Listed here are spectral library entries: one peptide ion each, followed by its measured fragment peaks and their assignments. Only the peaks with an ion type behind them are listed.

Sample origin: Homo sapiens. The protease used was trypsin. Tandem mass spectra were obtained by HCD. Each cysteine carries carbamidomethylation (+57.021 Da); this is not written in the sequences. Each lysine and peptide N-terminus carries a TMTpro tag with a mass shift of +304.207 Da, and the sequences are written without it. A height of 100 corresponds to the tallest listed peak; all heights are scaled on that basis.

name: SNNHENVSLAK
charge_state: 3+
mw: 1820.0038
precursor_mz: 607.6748
productMz: [110.071, 186.123, 214.119, 244.093, 305.216, 370.193, 370.687, 379.200, 381.151, 392.245, 435.210, 443.721, 451.322, 491.736, 492.228, 500.742, 506.290, 522.358, 541.761, 550.277, 584.786, 592.336, 593.788, 601.995, 620.333, 635.443, 722.474, 729.396, 757.393, 821.543, 886.442, 935.588, 1000.476, 1064.636]
h: [100, 4, 3, 4, 7, 4, 13, 50, 4, 3, 8, 61, 33, 5, 8, 71, 12, 41, 2, 16, 12, 12, 3, 4, 87, 21, 50, 7, 8, 10, 4, 9, 3, 4]
label: ["H immonium", "NV-CO internal", "NV internal", "EN internal", "whole tag", "b4-H2O^2+", "b4-NH3^2+", "b4^2+", "NHE internal", "b1", "b5-NH3^2+", "b5^2+", "y1", "b6-H2O^2+", "b6-NH3^2+", "b6^2+", "b2", "y2", "b7-NH3^2+", "b7^2+", "b8-H2O^2+", "a3", "b8^2+", "prec-NH3^3+", "b3", "y3", "y4", "a4", "b4", "y5", "b5", "y6", "b6", "y7"]
Est. probability: 99%

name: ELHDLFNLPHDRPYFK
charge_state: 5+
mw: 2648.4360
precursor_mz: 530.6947
productMz: [110.071, 120.081, 201.123, 229.118, 235.118, 253.092, 262.118, 305.216, 342.704, 366.176, 375.202, 400.218, 406.264, 422.903, 434.258, 451.321, 455.252, 456.759, 506.246, 507.806, 519.347, 547.341, 565.318, 587.315, 587.817, 598.389, 633.849, 634.350, 643.857, 673.869, 682.375, 682.877, 684.401, 738.917, 739.419, 795.936, 796.439, 799.427, 858.501, 869.470, 869.975]
h: [88, 38, 14, 6, 6, 8, 10, 7, 14, 6, 5, 100, 5, 8, 45, 12, 8, 50, 6, 11, 7, 43, 20, 21, 22, 7, 26, 29, 5, 4, 54, 61, 4, 3, 5, 6, 9, 6, 7, 3, 5]
label: ["H immonium", "F immonium", "DL-CO internal", "DL internal", "PH internal", "HD internal", "FN internal", "whole tag", "b3^2+", "LHD internal", "LFN internal", "b4^2+", "a1", "y7^3+", "b1", "y1", "y8^3+", "b5^2+", "PHDR internal", "y5^2+", "a2", "b2", "y6^2+", "b7^2+", "b7^2+ 13C", "y2", "y7^2+", "y7^2+ 13C", "b8^2+", "y8-NH3^2+", "y8^2+", "y8^2+ 13C", "b3", "y9^2+", "y9^2+ 13C", "y10^2+", "y10^2+ 13C", "b4", "y4", "y11^2+", "y11^2+ 13C"]
Est. probability: 99%

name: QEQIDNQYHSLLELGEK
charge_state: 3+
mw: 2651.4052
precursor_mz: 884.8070
productMz: [110.071, 136.075, 225.098, 230.077, 273.135, 301.129, 305.215, 338.181, 433.273, 451.320, 562.312, 580.361, 637.383, 662.382, 690.371, 730.856, 750.466, 765.365, 765.867, 774.371, 774.871, 803.459, 821.909, 822.410, 830.917, 831.415, 861.492, 879.512, 918.484, 951.981, 992.594, 1032.525, 1105.676, 1160.582, 1192.708, 1295.648, 1306.612, 1323.646, 1324.651, 1329.771, 1330.776]
h: [100, 19, 12, 6, 5, 6, 18, 7, 21, 33, 16, 9, 60, 5, 37, 10, 31, 23, 40, 26, 32, 25, 11, 18, 8, 10, 11, 27, 36, 6, 27, 19, 14, 30, 16, 7, 5, 27, 30, 6, 7]
label: ["H immonium", "Y immonium", "HS internal", "DN internal", "YH-CO internal", "YH internal", "whole tag", "HSL internal", "b1", "y1", "b2", "y2", "y3", "a3", "b3", "b9^2+", "y4", "b10-H2O^2+", "b10-NH3^2+", "b10^2+", "b10^2+ 13C", "b4", "b11-H2O^2+", "b11-NH3^2+", "b11^2+", "b11^2+ 13C", "y5-H2O", "y5", "b5", "b13^2+", "y6", "b6", "y7", "b7", "y8", "a8", "b8-NH3", "b8", "b8 13C", "y9", "y9 13C"]
Est. probability: 99%

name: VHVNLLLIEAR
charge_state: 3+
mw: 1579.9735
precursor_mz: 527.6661
productMz: [110.071, 158.092, 175.119, 227.175, 246.156, 271.175, 305.214, 320.710, 341.219, 376.289, 377.731, 404.284, 434.271, 488.282, 513.348, 541.342, 601.366, 714.450, 827.537, 941.579, 1040.645]
h: [77, 7, 19, 9, 26, 60, 9, 19, 8, 15, 100, 79, 27, 23, 13, 56, 41, 38, 18, 36, 11]
label: ["H immonium", "y1-NH3", "y1", "LL internal", "y2", "b2^2+", "whole tag", "b3^2+", "NLL internal", "a1", "b4^2+", "b1", "b5^2+", "y4", "a2", "b2", "y5", "y6", "y7", "y8", "y9"]
Est. probability: 90%
Other candidates: VHVNLLLLEAR - 10%

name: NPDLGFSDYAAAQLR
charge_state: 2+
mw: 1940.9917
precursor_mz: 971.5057
productMz: [120.081, 136.076, 175.119, 213.087, 305.215, 391.265, 419.259, 487.298, 516.311, 558.336, 631.339, 744.422, 792.435, 801.450, 907.457, 994.496, 1141.558, 1150.571, 1198.578, 1311.662, 1313.651, 1426.682, 1523.746]
h: [9, 11, 27, 9, 24, 18, 90, 14, 9, 14, 35, 16, 100, 13, 6, 9, 7, 13, 28, 76, 6, 7, 51]
label: ["F immonium", "Y immonium", "y1", "PD internal", "whole tag", "a1", "b1", "y4", "b2", "y5", "b3", "b4", "y7", "b5", "y8", "y9", "y10", "b8", "y11", "y12", "b9", "y13", "y14"]
Est. probability: 99%